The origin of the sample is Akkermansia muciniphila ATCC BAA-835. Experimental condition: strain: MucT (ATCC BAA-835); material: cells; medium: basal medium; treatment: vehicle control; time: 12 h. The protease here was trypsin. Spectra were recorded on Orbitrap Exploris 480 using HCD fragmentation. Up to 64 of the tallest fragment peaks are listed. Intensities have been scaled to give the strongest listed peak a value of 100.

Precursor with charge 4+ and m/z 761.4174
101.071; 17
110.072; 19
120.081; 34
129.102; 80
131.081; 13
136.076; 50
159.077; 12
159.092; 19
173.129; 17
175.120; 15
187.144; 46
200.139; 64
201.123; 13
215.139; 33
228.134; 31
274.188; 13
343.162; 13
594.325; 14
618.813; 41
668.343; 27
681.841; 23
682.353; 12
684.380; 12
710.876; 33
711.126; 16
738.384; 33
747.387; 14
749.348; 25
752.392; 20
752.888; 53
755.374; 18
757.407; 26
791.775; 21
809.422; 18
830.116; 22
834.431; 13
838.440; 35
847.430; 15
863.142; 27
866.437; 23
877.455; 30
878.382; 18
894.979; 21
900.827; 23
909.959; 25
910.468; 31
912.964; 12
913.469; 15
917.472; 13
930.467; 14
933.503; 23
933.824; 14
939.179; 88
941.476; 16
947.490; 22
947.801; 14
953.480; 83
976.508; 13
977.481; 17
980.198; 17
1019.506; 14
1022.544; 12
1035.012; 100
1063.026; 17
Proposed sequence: NLDLVDSRGGVKLSLLGTLDRTSTPMGAR
Match probability: 90%
Modifications: none
Theoretical neutral mass: 3041.6292 Da
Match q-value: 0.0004
Organism: Akkermansia muciniphila
Neutral mass: 3041.640 Da
Annotation:
m/z 939.18: y27+++
m/z 953.48: b9-NH3
m/z 200.14: a2
m/z 838.44: y16++
m/z 738.38: y14++
m/z 228.13: b2
m/z 863.14: y25+++
m/z 681.84: y13++
m/z 900.83: y26+++
m/z 830.12: y24+++
m/z 791.78: y23+++
m/z 894.98: y17++
m/z 175.12: y1
m/z 913.47: b8
m/z 976.51: y9
m/z 343.16: b3
m/z 684.38: b13++